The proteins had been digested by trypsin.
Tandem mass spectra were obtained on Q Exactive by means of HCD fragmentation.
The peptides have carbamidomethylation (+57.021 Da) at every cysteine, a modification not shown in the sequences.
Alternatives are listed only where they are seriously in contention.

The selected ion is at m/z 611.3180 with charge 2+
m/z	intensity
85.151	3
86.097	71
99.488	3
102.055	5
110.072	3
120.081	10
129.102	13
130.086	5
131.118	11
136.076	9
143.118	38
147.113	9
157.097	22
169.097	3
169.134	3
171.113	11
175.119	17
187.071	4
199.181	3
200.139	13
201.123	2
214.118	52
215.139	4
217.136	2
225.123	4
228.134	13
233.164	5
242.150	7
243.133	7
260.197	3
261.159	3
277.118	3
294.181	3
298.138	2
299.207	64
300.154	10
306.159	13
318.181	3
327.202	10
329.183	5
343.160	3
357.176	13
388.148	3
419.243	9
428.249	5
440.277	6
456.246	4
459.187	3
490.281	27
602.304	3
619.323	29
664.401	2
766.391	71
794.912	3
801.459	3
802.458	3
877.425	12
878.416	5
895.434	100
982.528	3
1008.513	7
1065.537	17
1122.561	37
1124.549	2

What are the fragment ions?
175.119: y(1)
306.159: y(2)
419.243: y(3)
490.281: y(4)
619.323: y(5)
766.391: y(6)
895.434: y(7)
1008.513: y(8)
1065.537: y(9)
1122.561: y(10)
157.097: b(2)
214.118: b(3)
327.202: b(4)
456.246: b(5)
877.425: y(7)-H2O
129.102: a(2)
299.207: a(4)
428.249: a(5)
143.118: int(GI-CO)
171.113: int(GI)
215.139: int(IE-CO)
225.123: int(IE-H2O)
228.134: int(GGI)
243.133: int(IE)
277.118: int(EF)
300.154: int(GIE)
357.176: int(GGIE)
86.097: imm. L/I
102.055: imm. E
120.081: imm. F

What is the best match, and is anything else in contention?
VGGIEFEALMR, probability 99%

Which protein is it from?
Class II aldolase/adducin N-terminal domain-containing protein (PSYICH_LOCUS2914, A0A9P0G636), residues 354 to 364.

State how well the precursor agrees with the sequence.
m/z calculated: 611.3184. Resulting error: -0.7 ppm.

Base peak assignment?
At m/z 895.434: y(7), corresponding to the last 7 residues (EFEALMR), charge 1+.

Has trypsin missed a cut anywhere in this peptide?
It has none.